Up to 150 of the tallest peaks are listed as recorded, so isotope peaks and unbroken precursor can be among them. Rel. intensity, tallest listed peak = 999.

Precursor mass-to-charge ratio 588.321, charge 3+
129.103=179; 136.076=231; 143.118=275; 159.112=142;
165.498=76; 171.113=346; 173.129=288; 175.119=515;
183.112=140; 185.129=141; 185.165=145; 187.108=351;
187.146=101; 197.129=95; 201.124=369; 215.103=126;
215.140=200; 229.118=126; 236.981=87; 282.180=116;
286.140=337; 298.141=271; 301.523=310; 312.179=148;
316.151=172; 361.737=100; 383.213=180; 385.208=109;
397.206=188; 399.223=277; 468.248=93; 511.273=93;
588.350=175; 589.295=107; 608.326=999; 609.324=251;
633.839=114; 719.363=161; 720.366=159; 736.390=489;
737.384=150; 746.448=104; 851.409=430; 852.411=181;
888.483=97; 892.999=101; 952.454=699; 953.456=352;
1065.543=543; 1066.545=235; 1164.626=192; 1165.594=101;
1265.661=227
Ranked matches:
  LGLDVTVLTDQPQAHR | 99%
Modified residues: none
Formula: C76H127N23O25
Calculated mass: 1761.9373 Da
Share of listed intensity explained: 76%
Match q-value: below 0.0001
Residues the ladder does not order: L1-G2, L3-D4
Assigned peaks: y1+ 175.119 | y2+ 312.179 | y3+ 383.213 | y4+ 511.273 | y5+ 608.326 | y6+ 736.390 | y7+ 851.409 | y8+ 952.454 | y9+ 1065.543 | y10+ 1164.626 | y11+ 1265.661 | b2+ 171.113 | b4+ 399.223 | y6-NH3+ 719.363 | a2+ 143.118 | int. VT-CO 173.129 | int. VT-H2O 183.112 | int. DV-CO 187.108 | int. LT-CO 187.146 | int. LT-H2O 197.129 | int. VT 201.124 | int. DV 215.103 | int. LT 215.140 | int. LD 229.118 | int. GLD 286.140 | int. DVT-H2O 298.141 | int. DVT 316.151 | int. GLDV 385.208 | y5+ iso1 609.324 | y7+ iso1 852.411 | y8+ iso1 953.456 | y9+ iso1 1066.545

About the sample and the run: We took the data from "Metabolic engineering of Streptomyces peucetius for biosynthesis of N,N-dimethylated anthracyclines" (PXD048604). The sample analysed here came from Streptomyces peucetius subsp. caesius. Digestion protease: trypsin. These are HCD spectra acquired on Q Exactive HF.